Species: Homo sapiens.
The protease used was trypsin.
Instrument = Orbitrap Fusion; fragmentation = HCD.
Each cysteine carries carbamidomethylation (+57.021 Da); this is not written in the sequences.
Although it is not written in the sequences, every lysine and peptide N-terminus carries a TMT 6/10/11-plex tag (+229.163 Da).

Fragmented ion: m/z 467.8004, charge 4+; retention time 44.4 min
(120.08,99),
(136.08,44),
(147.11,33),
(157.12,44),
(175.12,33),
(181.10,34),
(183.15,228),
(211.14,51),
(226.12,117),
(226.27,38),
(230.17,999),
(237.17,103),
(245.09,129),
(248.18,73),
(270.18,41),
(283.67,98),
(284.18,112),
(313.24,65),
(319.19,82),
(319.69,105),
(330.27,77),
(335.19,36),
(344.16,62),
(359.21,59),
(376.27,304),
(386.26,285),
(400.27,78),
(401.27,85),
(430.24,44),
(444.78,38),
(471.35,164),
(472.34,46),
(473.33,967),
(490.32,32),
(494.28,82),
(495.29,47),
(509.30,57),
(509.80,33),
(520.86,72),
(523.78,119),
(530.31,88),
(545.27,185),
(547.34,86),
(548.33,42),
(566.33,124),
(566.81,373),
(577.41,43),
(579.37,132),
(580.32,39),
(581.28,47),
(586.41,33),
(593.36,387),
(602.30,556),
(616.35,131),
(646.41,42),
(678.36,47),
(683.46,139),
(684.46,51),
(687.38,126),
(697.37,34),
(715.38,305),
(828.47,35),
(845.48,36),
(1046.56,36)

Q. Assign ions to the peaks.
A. 230.17 -> whole tag, 473.33 -> y2+, 602.30 -> b4+, 593.36 -> b7++, 715.38 -> b5+, 376.27 -> y1+, 545.27 -> b3+, 683.46 -> y4+, 687.38 -> a5+, 237.17 -> y2++, 520.86 -> y5++, 359.21 -> b1+, 577.41 -> y6++, 828.47 -> b6+, 697.37 -> b5-H2O+, 586.41 -> y3+

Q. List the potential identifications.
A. {"EADGILKPLPK": "99%"}

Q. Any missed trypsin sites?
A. No.

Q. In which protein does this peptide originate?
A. Alanine--tRNA ligase, cytoplasmic (AARS1, P49588), residues 225 to 235.